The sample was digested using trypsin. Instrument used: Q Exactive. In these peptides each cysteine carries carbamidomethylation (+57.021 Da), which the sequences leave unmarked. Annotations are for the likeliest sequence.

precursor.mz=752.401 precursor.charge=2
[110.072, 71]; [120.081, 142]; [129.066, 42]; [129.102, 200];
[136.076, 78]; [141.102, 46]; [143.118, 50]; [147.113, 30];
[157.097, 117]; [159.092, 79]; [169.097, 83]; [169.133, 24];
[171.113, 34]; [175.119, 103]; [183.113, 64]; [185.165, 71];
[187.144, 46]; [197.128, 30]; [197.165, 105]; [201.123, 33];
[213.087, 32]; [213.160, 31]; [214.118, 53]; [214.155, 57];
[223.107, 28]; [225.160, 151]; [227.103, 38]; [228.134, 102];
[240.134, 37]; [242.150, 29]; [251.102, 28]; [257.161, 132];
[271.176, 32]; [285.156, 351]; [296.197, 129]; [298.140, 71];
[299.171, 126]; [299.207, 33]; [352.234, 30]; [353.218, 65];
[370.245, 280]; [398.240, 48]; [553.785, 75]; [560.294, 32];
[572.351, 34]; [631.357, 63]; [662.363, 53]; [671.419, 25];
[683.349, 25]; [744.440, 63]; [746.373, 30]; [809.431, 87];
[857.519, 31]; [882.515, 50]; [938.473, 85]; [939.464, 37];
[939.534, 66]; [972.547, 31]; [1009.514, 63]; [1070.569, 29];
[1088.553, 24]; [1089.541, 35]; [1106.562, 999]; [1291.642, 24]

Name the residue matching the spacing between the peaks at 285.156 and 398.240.
The difference is 113.084, which corresponds to leucine or isoleucine (L/I), residue mass 113.084.

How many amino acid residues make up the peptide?
Its length is 14 residues.

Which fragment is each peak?
y1+ +R: 175.119
y5+: 662.363
y6+ +F: 809.431
y7+ +E: 938.473
y8+ +A: 1009.514
y9+ +P: 1106.562
y9++: 553.785
b2+ +GV: 157.097
b3+ +A: 228.134
b4+ +G: 285.156
b5+ +I: 398.240
y9-H2O+: 1088.553
y9-NH3+: 1089.541
a2+: 129.102
a4+: 257.161
a5+: 370.245
int(AG): 129.066
int(PA-CO): 141.102
int(VA-CO): 143.118
int(PA): 169.097
int(VA): 171.113
int(SI-H2O): 183.113
int(SI): 201.123
int(AGI): 242.150
int(PAE): 298.140
F immonium: 120.081
W immonium: 159.092

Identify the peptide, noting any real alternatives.
#1 GVAGIPAEFSIWTR: secure

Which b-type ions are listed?
b2, b3, b4 and b5.

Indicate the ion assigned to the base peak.
At m/z 1106.562: y9+, corresponding to the last 9 residues (PAEFSIWTR), charge 1+.

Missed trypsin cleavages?
No site was missed.

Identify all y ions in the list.
y1, y5, y6, y7, y8 and y9.